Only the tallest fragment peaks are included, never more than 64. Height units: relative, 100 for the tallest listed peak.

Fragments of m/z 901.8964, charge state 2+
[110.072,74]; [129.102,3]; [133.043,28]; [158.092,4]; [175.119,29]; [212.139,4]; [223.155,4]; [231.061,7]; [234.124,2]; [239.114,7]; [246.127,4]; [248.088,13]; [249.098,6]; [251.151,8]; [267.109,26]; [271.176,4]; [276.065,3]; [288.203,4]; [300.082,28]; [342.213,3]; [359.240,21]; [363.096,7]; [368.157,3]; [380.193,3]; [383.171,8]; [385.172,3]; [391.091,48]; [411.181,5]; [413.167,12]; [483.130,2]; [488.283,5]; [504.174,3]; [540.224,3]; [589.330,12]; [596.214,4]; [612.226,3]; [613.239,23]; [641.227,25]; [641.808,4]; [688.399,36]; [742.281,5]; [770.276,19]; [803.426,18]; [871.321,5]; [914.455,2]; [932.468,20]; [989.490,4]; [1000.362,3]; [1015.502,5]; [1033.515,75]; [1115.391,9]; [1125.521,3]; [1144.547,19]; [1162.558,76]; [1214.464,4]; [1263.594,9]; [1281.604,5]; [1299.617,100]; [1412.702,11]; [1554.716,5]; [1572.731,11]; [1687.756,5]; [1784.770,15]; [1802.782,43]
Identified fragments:
110.072 → Imm-H
133.043 → Imm-C(cam)
158.092 → y1-NH3
175.119 → y1
223.155 → int LH-CO
231.061 → b2
239.114 → int HE-CO
249.098 → int HE-H2O
251.151 → int LH
267.109 → int HE
271.176 → y2-NH3
276.065 → int DC(cam)
288.203 → y2
342.213 → y3-NH3
359.240 → y3
363.096 → a3
368.157 → int HET
380.193 → int LHE
391.091 → b3
411.181 → int C(cam)LH
488.283 → y4
504.174 → b4
540.224 → int C(cam)LHE
589.330 → y5
688.399 → y6
742.281 → a6
770.276 → b6
803.426 → y7
871.321 → b7
914.455 → y8-H2O
932.468 → y8
1000.362 → b8
1015.502 → y9-H2O
1033.515 → y9
1115.391 → b9
1144.547 → y10-H2O
1162.558 → y10
1214.464 → b10
1281.604 → y11-H2O
1299.617 → y11
1412.702 → y12
1554.716 → y13-H2O
1572.731 → y13
1687.756 → y14
1802.782 → precursor
Match: DDC(cam)LHETEDVTEALR
Match probability: 0.99
Alternatives: nothing close
Theoretical neutral mass: 1801.7789 Da
Precursor error: -0.3 ppm
Matched intensity: 82%
Bond coverage: 14 of 14
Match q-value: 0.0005
Protein's organism: Spodoptera frugiperda
Measured neutral mass: 1801.778 Da
Order not fixed by the main ion series: none

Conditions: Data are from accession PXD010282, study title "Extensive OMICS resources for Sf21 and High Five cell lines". Organisms in this study: Spodoptera frugiperda and Trichoplusia ni. Experimental condition: strain: Sf21; material: cells; extract: tryptic peptides, high pH reversed-phase prefractionated; method: MaxQuant Andromeda peak list, HCD FTMS. Proteolytic enzyme: trypsin. Peaks come from MaxQuant's processed lists, in which most multiply charged fragments are given as 1+.